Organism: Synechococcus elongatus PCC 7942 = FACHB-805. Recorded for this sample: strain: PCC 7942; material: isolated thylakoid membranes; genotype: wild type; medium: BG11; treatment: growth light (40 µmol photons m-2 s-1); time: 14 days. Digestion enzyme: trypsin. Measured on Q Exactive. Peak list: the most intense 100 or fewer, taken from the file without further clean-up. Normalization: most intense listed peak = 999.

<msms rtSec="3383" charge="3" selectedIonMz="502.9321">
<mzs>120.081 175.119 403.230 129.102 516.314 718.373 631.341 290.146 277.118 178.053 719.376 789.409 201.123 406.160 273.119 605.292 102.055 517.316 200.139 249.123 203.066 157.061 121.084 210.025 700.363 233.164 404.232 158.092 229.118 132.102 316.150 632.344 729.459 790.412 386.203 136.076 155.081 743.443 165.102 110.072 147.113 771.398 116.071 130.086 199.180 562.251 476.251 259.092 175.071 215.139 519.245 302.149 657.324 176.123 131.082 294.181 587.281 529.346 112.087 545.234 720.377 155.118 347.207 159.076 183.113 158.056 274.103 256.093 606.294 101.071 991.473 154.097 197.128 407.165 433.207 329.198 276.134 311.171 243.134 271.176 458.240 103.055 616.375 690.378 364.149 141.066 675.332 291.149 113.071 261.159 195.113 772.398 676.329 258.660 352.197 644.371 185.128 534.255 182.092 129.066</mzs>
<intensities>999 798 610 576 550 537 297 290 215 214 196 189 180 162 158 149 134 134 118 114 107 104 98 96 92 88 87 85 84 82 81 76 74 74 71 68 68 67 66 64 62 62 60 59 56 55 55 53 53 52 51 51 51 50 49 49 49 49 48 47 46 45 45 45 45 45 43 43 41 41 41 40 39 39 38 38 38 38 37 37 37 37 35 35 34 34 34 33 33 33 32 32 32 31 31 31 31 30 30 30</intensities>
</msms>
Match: AKFEELASDLIDR
Reliability: firm
Runners-up: none
Modified residues: none
Theoretical neutral mass: 1505.7726 Da
Error: +1.3 ppm
Intensity explained: 74%
Order taken from the database: A1-K2
Peak assignments: 102.06 immonium E, 112.09 immonium R-NH3, 120.08 immonium F, 121.08 immonium F M+1, 131.08 int AS-CO, 141.07 int AS-H2O, 158.09 y1-NH3+, 159.08 int AS, 165.10 b3-H2O++, 175.07 int SD-CO, 175.12 y1+, 176.12 y1+ M+1, 183.11 b2-NH3+, 185.13 int LA, 200.14 b2+, 201.12 int DL-CO, 203.07 int SD, 215.14 int EL-CO, 229.12 int DL, 243.13 int EL, 249.12 int FE-CO, 256.09 int ASD-H2O, 258.66 y4++, 259.09 int EE, 273.12 y2-NH3+, 274.10 int ASD, 277.12 int FE, 290.15 y2+, 291.15 y2+ M+1, 316.15 int SDL, 329.20 b3-H2O+, 347.21 b3+, 386.20 y3-NH3+, 403.23 y3+, 404.23 y3+ M+1, 406.16 int FEE, 407.17 int FEE M+1, 458.24 b4-H2O+, 476.25 b4+, 516.31 y4+, 517.32 y4+ M+1, 519.25 int FEEL, 534.26 int KFEE, 587.28 b5-H2O+, 605.29 b5+, 606.29 b5+ M+1, 631.34 y5+, 632.34 y5+ M+1, 690.38 a6+, 700.36 b6-H2O+, 718.37 b6+, 719.38 b6+ M+1, 720.38 b6+ M+2, 771.40 b7-H2O+, 772.40 b7-H2O+ M+1, 789.41 b7+, 790.41 b7+ M+1, 991.47 b9+